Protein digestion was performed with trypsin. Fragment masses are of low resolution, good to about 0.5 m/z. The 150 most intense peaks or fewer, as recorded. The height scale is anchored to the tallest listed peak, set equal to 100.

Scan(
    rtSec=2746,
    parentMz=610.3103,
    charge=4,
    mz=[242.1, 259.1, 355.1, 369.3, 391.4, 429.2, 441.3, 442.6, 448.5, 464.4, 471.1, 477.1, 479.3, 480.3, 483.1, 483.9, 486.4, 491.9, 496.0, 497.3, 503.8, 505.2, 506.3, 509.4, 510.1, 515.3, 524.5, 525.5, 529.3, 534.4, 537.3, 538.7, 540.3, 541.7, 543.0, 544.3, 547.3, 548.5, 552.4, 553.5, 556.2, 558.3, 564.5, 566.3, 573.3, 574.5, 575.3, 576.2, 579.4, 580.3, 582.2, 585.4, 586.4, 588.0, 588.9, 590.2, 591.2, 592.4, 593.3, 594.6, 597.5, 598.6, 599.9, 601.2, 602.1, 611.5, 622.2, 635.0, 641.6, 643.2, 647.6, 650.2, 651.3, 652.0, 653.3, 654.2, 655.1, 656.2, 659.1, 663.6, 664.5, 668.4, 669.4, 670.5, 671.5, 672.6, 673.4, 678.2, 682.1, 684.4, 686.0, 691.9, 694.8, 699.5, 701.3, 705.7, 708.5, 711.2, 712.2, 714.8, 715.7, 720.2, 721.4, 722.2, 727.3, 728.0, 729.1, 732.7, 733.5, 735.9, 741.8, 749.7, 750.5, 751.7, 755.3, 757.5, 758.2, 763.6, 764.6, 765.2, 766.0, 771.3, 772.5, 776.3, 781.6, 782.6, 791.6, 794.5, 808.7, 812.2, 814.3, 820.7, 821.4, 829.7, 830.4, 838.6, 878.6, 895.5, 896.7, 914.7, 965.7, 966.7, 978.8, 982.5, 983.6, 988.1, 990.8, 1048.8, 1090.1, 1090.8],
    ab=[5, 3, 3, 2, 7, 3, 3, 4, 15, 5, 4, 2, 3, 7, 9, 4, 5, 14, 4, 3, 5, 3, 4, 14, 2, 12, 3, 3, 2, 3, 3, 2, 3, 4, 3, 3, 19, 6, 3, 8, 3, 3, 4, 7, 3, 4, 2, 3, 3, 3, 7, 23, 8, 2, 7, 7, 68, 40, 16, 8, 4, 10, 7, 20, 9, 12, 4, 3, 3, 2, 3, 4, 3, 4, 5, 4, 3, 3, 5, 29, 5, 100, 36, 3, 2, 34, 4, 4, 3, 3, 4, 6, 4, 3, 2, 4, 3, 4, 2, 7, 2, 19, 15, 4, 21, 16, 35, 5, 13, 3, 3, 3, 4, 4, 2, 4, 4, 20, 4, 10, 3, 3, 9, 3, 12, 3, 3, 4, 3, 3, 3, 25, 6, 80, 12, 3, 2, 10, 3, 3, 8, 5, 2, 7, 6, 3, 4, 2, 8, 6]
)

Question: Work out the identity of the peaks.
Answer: y_6 at 668.4, y_7 at 781.6, y_8 at 895.5, y_8++ at 448.5, y_9++ at 491.9, b_13++ at 729.1, b_14++ at 772.5, b_15++ at 829.7, b_12-H2O++ or y_12-H2O++ at 663.6, y_12++ or b_12++ at 672.6, b_14-H2O++ or y_7-H2O at 763.6, y_6 M+1 at 669.4, y_7 M+1 at 782.6, y_8 M+1 at 896.7

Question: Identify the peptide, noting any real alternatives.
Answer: LQPHEFQGGTFTISNLGM(+15.99)FGIK
Posterior probability: 0.99

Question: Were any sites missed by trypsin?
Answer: No, none.